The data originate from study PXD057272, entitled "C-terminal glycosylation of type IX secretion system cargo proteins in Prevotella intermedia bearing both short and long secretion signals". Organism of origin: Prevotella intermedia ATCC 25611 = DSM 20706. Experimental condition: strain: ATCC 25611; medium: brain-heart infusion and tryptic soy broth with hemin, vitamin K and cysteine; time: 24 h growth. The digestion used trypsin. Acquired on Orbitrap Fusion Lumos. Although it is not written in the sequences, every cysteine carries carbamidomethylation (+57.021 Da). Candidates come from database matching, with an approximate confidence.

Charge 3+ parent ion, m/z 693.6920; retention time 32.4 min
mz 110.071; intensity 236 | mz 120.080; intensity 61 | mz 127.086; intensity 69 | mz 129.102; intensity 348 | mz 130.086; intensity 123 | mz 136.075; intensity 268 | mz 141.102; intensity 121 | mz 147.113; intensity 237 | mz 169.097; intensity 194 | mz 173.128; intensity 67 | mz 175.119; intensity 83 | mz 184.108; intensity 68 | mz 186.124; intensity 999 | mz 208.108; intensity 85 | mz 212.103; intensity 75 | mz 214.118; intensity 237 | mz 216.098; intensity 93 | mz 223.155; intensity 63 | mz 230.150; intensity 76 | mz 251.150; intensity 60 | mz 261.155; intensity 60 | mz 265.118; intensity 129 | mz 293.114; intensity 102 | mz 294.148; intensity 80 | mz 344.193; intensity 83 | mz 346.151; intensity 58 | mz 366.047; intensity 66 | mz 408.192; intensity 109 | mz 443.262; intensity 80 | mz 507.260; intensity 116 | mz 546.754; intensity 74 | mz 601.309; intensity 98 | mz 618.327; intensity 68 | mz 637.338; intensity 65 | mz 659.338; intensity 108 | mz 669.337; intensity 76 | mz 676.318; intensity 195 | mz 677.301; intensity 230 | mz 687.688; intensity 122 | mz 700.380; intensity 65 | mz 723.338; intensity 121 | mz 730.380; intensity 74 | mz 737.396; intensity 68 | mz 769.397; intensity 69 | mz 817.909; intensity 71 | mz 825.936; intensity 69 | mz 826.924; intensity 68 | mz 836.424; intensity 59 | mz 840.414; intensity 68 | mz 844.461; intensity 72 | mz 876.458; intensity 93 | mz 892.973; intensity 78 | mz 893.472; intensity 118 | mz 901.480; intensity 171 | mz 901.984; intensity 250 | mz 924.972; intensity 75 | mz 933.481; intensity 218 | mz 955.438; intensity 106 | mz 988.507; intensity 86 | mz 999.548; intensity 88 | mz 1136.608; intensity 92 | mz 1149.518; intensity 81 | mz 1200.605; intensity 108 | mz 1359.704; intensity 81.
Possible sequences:
* NVNTLSLHHNLLTDVNM(+15.99)K, very strong, 99%
PTMs: oxidation on M17 | Elemental formula: C88H147N27O29S | Share of listed intensity explained: 63% | Measured neutral mass: 2078.054 Da
Peak annotations: a2 = 186.124 | y1-H2O = 129.102 | y16-CH4SO 2+ isotope = 901.984 | b2 = 214.118 | y1 = 147.113 | Imm-H = 110.071 | y16 2+ = 933.481 | y16-CH4SO 2+ = 901.480 | y1-NH3 = 130.086 | parent-H2O 3+ = 687.688 | y6 = 723.338 | b16 2+ = 893.472 | y4 = 507.260 | y3 = 408.192 | y10 = 1200.605 | y6-CH4SO = 659.338 | internal-NT = 216.098 | y15 2+ = 876.458 | y10-CH4SO = 1136.608 | y9-CH4SO = 999.548 | y3-CH4SO = 344.193 | y2 = 294.148 | y4-CH4SO = 443.262 | y11 2+ = 669.337 | y2-CH4SO = 230.150 | y16-NH3 2+ = 924.972 | y15-CH4SO 2+ = 844.461 | y13 2+ = 769.397 | y14 2+ = 825.936 | y13-CH4SO 2+ = 737.396 | y11-CH4SO 2+ = 637.338 | internal-LH-CO = 223.155 | internal-LH = 251.150 | y7 = 836.424